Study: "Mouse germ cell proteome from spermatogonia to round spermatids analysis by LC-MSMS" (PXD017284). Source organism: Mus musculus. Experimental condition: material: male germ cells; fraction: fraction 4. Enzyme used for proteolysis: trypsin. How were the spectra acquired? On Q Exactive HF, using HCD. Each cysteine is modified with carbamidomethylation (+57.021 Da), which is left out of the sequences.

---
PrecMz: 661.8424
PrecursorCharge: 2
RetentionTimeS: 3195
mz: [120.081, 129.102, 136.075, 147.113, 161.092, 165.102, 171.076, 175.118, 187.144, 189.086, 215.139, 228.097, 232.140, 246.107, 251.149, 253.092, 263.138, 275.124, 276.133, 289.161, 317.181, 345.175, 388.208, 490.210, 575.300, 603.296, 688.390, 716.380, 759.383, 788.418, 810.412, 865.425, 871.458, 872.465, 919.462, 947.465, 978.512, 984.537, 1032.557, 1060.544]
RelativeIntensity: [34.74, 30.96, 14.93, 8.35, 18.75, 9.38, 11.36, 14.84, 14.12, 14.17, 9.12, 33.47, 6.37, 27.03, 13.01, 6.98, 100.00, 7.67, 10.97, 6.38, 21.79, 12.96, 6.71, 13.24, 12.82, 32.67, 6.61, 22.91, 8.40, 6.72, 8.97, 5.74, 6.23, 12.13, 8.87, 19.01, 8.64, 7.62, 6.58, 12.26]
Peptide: TSGVLSQHHLPF, probability 0.99
Molecular formula: C60H91N17O17
Calculated monoisotopic mass: 1321.6779 Da
Matched intensity: 59%
Cleavages seen: 7 of 11
From protein: Dual specificity mitogen-activated protein kinase kinase 7 (Map2k7, Q8CE90)
Protein's organism: Mus musculus
Neutral mass: 1321.670 Da
Order taken from the database: T1-S2, S6-H8, P11-F12
Peak identities: 263.138 is y2, 865.425 is y7, 978.512 is y8, 189.086 is b2, 246.107 is b3, 345.175 is b4, 810.412 is b8, 947.465 is b9, 1060.544 is b10, 171.076 is b2-H2O, 228.097 is b3-H2O, 161.092 is a2, 317.181 is a4, 1032.557 is a10, 251.149 is int. HL, 275.124 is int. HH, 388.208 is int. HHL, 490.210 is int. SQHH, 120.081 is immonium F